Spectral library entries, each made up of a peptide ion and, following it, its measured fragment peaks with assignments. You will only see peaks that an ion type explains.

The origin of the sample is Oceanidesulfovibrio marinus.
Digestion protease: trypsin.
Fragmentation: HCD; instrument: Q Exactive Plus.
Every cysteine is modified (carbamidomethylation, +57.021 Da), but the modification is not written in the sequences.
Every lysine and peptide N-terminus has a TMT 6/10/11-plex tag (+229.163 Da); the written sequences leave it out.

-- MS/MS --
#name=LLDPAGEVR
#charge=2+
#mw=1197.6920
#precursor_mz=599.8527
| m/z | INTENSITY | annotation |
| --- | --- | --- |
| 102.055 | 36 | imm. E |
| 158.092 | 51 | y(1)-17 |
| 175.119 | 276 | y(1) |
| 187.071 | 28 | internal-GE |
| 230.170 | 480 | cleaved tag |
| 257.160 | 50 | y(2)-17 |
| 274.187 | 458 | y(2) |
| 315.259 | 79 | a(1) |
| 343.254 | 153 | b(1) |
| 456.338 | 73 | b(2) |
| 571.365 | 935 | b(3) |
| 628.340 | 1000 | y(6) |
| 739.453 | 30 | b(5) |
| 743.367 | 29 | y(7) |
| 796.476 | 43 | b(6) |
| 856.448 | 43 | y(8) |
| 897.522 | 37 | a(7) |
| 925.520 | 161 | b(7) |
| 1024.582 | 23 | b(8) |
Match confidence: 0.99

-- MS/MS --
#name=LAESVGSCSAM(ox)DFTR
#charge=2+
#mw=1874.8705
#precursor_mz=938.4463
| m/z | INTENSITY | annotation |
| --- | --- | --- |
| 175.119 | 77 | y(1) |
| 230.170 | 130 | cleaved tag |
| 259.140 | 38 | y(2)-17 |
| 276.166 | 38 | y(2) |
| 315.259 | 55 | a(1) |
| 343.253 | 112 | b(1) |
| 406.207 | 13 | y(3)-17 |
| 414.291 | 63 | b(2) |
| 423.234 | 156 | y(3) |
| 538.262 | 12 | y(4) |
| 543.333 | 92 | b(3) |
| 630.365 | 50 | b(4) |
| 701.442 | 22 | a(5) |
| 711.422 | 13 | b(5)-18 |
| 729.435 | 49 | b(5) |
| 786.453 | 16 | b(6) |
| 873.486 | 13 | b(7) |
| 906.442 | 1000 | precursor-64(2+) |
| 929.433 | 29 | precursor-18(2+) |
| 1083.454 | 29 | y(10)-64 |
| 1120.550 | 11 | b(9) |
| 1147.449 | 17 | y(10) |
| 1269.548 | 25 | y(12)-64 |
| 1333.552 | 13 | y(12) |
| 1389.656 | 33 | b(12)-64 |
| 1398.592 | 13 | y(13)-64 |
| 1453.645 | 17 | b(12) |
| 1469.635 | 24 | y(14)-64 |
| 1533.623 | 16 | y(14) |
Match confidence: 0.99

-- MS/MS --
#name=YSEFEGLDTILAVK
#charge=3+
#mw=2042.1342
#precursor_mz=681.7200
| m/z | INTENSITY | annotation |
| --- | --- | --- |
| 120.081 | 128 | imm. F |
| 136.076 | 88 | imm. Y |
| 230.170 | 241 | cleaved tag |
| 286.138 | 77 | internal-GLD |
| 376.275 | 715 | y(1) |
| 475.344 | 402 | y(2) |
| 546.381 | 1000 | y(3) |
| 609.306 | 68 | b(3) |
| 659.464 | 370 | y(4) |
| 756.379 | 78 | b(4) |
| 885.418 | 121 | b(5) |
| 942.440 | 288 | b(6) |
| 1055.522 | 84 | b(7) |
| 1170.552 | 89 | b(8) |
| 1253.586 | 114 | b(9)-18 |
| 1271.598 | 55 | b(9) |
Match confidence: 0.99

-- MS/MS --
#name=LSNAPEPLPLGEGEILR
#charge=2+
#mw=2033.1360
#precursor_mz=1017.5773
| m/z | INTENSITY | annotation |
| --- | --- | --- |
| 175.119 | 392 | y(1) |
| 183.149 | 128 | internal-PL-28 |
| 211.144 | 90 | internal-PL |
| 230.170 | 573 | cleaved tag |
| 268.165 | 158 | internal-PLG |
| 315.259 | 203 | a(1) |
| 343.254 | 569 | b(1) |
| 401.286 | 154 | y(3) |
| 430.286 | 246 | b(2) |
| 544.329 | 500 | b(3) |
| 583.270 | 58 | internal-PLGEGE |
| 587.368 | 369 | a(4) |
| 615.366 | 1000 | b(4) |
| 773.417 | 85 | y(7) |
| 813.464 | 66 | a(6) |
| 841.461 | 417 | b(6) |
| 983.551 | 303 | y(9) |
| 1008.571 | 165 | precursor-18(2+) |
| 1009.066 | 395 | precursor-17(2+) |
| 1023.607 | 60 | a(8) |
| 1051.599 | 326 | b(8) |
| 1193.689 | 351 | y(11) |
| 1419.784 | 554 | y(13) |
| 1447.806 | 66 | b(12) |
| 1490.817 | 94 | y(14) |
| 1604.872 | 74 | y(15) |
| 1691.900 | 174 | y(16) |
Match confidence: 0.99

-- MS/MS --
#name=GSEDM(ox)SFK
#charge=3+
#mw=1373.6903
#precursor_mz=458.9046
| m/z | INTENSITY | annotation |
| --- | --- | --- |
| 120.081 | 435 | imm. F |
| 230.170 | 649 | cleaved tag |
| 374.224 | 97 | b(2) |
| 376.275 | 1000 | y(1) |
| 503.264 | 148 | b(3) |
| 523.343 | 336 | y(2) |
| 610.377 | 163 | y(3) |
| 618.292 | 479 | b(4) |
Match confidence: 0.99

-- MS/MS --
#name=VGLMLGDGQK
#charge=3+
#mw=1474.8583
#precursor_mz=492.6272
| m/z | INTENSITY | annotation |
| --- | --- | --- |
| 104.053 | 201 | imm. M |
| 230.170 | 480 | cleaved tag |
| 244.157 | 106 | y(2)-17(2+) |
| 376.275 | 900 | y(1) |
| 386.260 | 111 | b(2) |
| 471.347 | 91 | a(3) |
| 487.306 | 115 | y(2)-17 |
| 499.343 | 652 | b(3) |
| 504.334 | 153 | y(2) |
| 561.355 | 292 | y(3) |
| 602.390 | 113 | a(4) |
| 630.384 | 1000 | b(4) |
| 733.403 | 196 | y(5) |
| 743.469 | 125 | b(5) |
Match confidence: 0.99